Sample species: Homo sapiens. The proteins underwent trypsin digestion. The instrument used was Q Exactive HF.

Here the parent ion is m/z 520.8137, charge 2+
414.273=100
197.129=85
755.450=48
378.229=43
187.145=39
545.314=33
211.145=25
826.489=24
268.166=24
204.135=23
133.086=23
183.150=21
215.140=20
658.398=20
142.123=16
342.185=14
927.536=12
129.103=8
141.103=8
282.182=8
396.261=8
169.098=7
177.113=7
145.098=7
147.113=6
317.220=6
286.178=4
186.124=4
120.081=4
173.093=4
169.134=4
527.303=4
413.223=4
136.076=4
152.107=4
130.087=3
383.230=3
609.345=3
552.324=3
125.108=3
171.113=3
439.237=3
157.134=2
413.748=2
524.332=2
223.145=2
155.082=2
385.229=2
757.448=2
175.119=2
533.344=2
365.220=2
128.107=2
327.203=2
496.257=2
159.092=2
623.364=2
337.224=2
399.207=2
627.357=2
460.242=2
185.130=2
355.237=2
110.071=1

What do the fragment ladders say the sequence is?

The 2+ precursor at m/z 520.8137 corresponds to a neutral mass of 1039.613 Da.

y series, C-terminal end first, starting from the mass of water plus a proton (19.018):
y1 147.113: +128.095 = K
y2 204.135: +57.022 = G
y3 317.220: +113.085 = L/I
y4 414.273: +97.053 = P
y5 545.314: +131.041 = M
y6 658.398: +113.084 = L/I
y7 755.450: +97.052 = P
y8 826.489: +71.039 = A
y9 927.536: +101.047 = T
Beyond the last y ion, up to the whole peptide (MH+): 113.08 = L/I

Starting from a proton (1.007), the b series reads from the N-terminus:
b2 215.140: +214.133 = possibly L/I + T (order not shown)
b3 286.178: +71.038 = A
b4 383.230: +97.052 = P
b6 627.357: +244.127 = possibly F + P, or L/I + M (order not shown)

The matched peptide is ITAPLMPLGK, calculated mass 1039.610 Da. Caveat: nothing in these steps tells L from I.

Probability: 0.99
Matched peaks:
ion	m/z
y1+	147.113
y2+	204.135
y3+	317.220
y4+	414.273
y5+	545.314
y6+	658.398
y7+	755.450
y7++	378.229
y8+	826.489
y8++	413.748
y9+	927.536
b2+	215.140
b3+	286.178
b4+	383.230
b6+	627.357
y1-H2O+	129.103
y1-NH3+	130.087
y2-H2O+	186.124
y4-H2O+	396.261
b2-H2O+	197.129
b3-H2O+	268.166
b4-H2O+	365.220
b6-H2O+	609.345
a2+	187.145
a4+	355.237
internal AP-CO	141.103
internal TA-CO	145.098
internal TA-H2O	155.082
internal AP	169.098
internal LG	171.113
internal TA	173.093
internal PL-CO	183.150
internal PL	211.145
internal APL	282.182
internal PLM	342.185
internal MPLG	399.207
internal APLM	413.223
internal PLMP	439.237
internal PLMPL	552.324